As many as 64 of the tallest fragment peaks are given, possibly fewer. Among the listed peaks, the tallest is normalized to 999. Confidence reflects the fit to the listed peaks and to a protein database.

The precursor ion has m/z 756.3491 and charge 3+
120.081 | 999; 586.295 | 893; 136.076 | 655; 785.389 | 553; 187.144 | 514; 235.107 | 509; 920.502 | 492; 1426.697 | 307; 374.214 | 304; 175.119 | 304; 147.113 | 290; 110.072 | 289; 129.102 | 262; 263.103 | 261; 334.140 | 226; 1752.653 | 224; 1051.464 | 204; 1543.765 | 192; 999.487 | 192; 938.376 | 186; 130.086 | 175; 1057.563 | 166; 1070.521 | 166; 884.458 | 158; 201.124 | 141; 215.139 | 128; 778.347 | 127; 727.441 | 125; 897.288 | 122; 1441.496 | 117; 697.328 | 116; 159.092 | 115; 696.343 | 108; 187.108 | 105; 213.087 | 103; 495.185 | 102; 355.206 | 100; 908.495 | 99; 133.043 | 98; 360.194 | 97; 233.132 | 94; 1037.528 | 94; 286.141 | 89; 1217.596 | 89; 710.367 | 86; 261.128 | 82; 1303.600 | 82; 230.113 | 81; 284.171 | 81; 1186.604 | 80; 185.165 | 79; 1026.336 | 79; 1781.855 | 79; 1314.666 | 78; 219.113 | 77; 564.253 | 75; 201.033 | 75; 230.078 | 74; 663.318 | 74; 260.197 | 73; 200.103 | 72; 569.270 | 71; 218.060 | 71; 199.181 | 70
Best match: GC(+57.02)GGWGYLLGDEGGAYWIAHK 0.90
Chemical formula: C104H143N27O29S
Calculated monoisotopic mass: 2266.0266 Da
Intensity explained: 18%
Peak annotations:
- immonium H, 110.07
- y1-H2O, 129.10
- y1-NH3, 130.09
- immonium C(cam), 133.04
- immonium Y, 136.08
- y1, 147.11
- immonium W, 159.09
- b2, 218.06
- y2, 284.17
- y3, 355.21
- y12, 1303.60

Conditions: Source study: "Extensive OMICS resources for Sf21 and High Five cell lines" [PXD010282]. The study covers Spodoptera frugiperda and Trichoplusia ni. Experimental condition: strain: Sf21; material: cells; extract: tryptic peptides, high pH reversed-phase prefractionated; method: MaxQuant Andromeda peak list, HCD FTMS. Enzyme: trypsin. Fragments with a clear isotope pattern were recalculated as singly charged ions.